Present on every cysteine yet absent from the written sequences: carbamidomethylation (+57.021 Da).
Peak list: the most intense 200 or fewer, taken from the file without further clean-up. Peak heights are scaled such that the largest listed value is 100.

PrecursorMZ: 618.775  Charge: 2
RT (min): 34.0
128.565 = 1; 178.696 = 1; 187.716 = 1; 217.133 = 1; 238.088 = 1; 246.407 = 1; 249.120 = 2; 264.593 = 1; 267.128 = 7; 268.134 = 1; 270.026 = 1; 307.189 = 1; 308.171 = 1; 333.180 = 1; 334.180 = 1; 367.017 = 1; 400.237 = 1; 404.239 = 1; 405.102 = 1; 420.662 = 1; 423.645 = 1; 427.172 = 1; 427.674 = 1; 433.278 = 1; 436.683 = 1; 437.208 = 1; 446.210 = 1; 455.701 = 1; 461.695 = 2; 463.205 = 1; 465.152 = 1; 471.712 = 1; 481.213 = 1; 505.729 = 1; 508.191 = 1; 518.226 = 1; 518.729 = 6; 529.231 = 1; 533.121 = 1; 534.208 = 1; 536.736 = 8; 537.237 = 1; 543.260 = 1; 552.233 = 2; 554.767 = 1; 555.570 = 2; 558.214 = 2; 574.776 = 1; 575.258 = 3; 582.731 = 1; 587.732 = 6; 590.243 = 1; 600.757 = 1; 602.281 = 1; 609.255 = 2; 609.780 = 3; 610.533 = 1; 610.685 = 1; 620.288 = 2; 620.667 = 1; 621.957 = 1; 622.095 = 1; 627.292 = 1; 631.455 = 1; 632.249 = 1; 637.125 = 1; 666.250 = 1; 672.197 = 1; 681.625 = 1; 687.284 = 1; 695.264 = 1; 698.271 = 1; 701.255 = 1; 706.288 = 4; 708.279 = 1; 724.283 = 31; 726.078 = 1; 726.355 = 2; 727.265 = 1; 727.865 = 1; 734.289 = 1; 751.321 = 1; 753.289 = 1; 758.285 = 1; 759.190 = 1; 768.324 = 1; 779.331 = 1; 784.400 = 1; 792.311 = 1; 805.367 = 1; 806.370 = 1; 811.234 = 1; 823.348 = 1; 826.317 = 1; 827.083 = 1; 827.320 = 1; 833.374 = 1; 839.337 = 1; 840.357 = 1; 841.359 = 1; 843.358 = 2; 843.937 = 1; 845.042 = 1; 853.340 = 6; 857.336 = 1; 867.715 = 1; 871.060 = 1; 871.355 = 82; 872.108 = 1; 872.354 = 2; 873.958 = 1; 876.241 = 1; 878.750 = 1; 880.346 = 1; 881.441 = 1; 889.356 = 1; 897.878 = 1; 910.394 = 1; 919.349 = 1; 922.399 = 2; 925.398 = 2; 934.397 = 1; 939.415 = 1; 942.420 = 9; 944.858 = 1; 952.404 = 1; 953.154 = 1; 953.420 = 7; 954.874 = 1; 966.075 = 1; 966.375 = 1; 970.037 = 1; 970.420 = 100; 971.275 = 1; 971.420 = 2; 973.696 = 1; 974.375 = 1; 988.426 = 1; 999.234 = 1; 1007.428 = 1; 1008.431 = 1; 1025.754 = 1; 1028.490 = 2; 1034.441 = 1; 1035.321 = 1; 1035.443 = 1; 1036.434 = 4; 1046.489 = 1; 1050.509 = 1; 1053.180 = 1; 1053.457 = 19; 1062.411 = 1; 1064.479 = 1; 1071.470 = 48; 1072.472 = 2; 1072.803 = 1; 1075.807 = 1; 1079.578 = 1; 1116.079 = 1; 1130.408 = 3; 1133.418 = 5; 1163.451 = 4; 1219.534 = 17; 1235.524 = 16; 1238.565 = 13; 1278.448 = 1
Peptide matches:
- HGLEDGDFVTF (prob. 0.99)
Modified residues: none
Formula: C56H77N13O19
Monoisotopic mass: 1235.5459 Da
Cleavages seen: 8 of 10
Peak labels: 249.120: y2-H2O | 267.128: y2 | 268.134: y2 isotope | 308.171: b3 | 427.172: b8-H2O^2+ | 437.208: b4 | 552.233: b5 | 609.255: b6 | 609.780: prec-H2O^2+ | 706.288: b7-H2O | 724.283: b7 | 843.358: a8 | 853.340: b8-H2O | 871.355: b8 | 872.354: b8 isotope | 942.420: a9 | 952.404: b9-H2O | 970.420: b9 | 971.420: b9 isotope | 1053.457: b10-H2O | 1071.470: b10 | 1072.472: b10 isotope

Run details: The sample material stems from Periconia digitata. Conditions of this sample: strain: Y3 (CNCM I-4278); material: mycelium. Proteolytic enzyme: trypsin. The instrument was timsTOF Pro.